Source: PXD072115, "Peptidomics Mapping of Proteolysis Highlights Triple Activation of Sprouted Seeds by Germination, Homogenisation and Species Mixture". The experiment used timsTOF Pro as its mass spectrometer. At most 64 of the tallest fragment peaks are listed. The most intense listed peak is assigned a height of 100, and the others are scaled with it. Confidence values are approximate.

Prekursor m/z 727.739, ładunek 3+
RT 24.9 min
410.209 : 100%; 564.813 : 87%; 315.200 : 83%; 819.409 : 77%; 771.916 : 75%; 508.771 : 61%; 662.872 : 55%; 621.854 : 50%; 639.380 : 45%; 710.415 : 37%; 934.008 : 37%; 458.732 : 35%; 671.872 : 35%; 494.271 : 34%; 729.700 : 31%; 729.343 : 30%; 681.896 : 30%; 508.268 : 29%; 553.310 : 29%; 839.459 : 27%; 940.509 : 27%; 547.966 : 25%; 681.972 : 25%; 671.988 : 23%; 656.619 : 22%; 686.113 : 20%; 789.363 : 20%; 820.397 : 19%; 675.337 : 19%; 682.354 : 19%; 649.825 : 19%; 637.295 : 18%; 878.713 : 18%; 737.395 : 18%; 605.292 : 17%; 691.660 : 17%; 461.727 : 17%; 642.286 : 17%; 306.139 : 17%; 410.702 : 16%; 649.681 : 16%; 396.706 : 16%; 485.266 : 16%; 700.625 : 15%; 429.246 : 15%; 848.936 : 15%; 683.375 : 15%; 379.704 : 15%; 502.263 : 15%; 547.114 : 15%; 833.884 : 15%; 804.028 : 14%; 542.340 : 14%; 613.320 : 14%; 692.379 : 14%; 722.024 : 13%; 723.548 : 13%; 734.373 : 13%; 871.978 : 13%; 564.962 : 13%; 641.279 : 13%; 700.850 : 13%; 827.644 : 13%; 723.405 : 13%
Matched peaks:
315.200 → y3
410.209 → b7^2
429.246 → y4
458.732 → b8^2
508.268 → b9^2
553.310 → b5
564.813 → b10^2
639.380 → y6
662.872 → b12-H2O^2
671.872 → b12^2
681.896 → y13^2
682.354 → b6
710.415 → y7
771.916 → b14^2
819.409 → b7
839.459 → y8
934.008 → b17^2
940.509 → y9
Peptide candidates:
* RVAPEEHPVLLTEAPLNPKA: 0.99
PTMs: none; Share of listed intensity explained: 49%; Bonds covered: 12 of 19; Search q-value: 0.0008; Specificity: one end was not made by the enzyme; Residues the ladder does not order: R1-E5, P15-L16, P18-A20